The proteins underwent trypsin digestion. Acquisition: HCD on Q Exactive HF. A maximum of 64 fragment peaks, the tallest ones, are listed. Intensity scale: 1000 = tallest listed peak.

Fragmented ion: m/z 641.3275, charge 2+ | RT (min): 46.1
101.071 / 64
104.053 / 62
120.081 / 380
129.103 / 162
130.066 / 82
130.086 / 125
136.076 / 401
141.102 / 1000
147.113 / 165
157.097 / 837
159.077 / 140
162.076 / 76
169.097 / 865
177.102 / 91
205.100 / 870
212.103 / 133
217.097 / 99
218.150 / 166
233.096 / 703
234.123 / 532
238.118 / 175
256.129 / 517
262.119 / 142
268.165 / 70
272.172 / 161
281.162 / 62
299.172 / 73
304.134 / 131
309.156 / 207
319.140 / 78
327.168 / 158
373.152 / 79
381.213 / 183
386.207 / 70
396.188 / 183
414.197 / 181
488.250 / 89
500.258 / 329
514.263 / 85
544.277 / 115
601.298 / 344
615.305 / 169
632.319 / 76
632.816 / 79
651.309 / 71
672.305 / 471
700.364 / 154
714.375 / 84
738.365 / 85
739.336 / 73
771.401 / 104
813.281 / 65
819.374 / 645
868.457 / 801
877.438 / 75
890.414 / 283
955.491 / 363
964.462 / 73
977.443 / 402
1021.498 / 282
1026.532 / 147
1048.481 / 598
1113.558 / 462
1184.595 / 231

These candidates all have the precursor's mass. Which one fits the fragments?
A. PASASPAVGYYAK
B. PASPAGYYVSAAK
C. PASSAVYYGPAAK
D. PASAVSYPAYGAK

Option A.

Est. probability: 99%
Interpreted peaks:
- y_1-18, 129.103
- y_1-17, 130.086
- immonium Y, 136.076
- a_2, 141.102
- y_1, 147.113
- VG internal, 157.097
- AS internal, 159.077
- b_2, 169.097
- y_2, 218.150
- b_3-18, 238.118
- b_3, 256.129
- PAV internal, 268.165
- a_4, 299.172
- b_4-18, 309.156
- b_4, 327.168
- y_3, 381.213
- y_7^2, 386.207
- b_5-18, 396.188
- b_5, 414.197
- PAVGY internal, 488.250
- y_4, 544.277
- y_5, 601.298
- precursor-18^2, 632.319
- precursor-17^2, 632.816
- y_6, 700.364
- y_7, 771.401
- y_8, 868.457
- y_9, 955.491
- y_10, 1026.532
- y_11, 1113.558
- y_12, 1184.595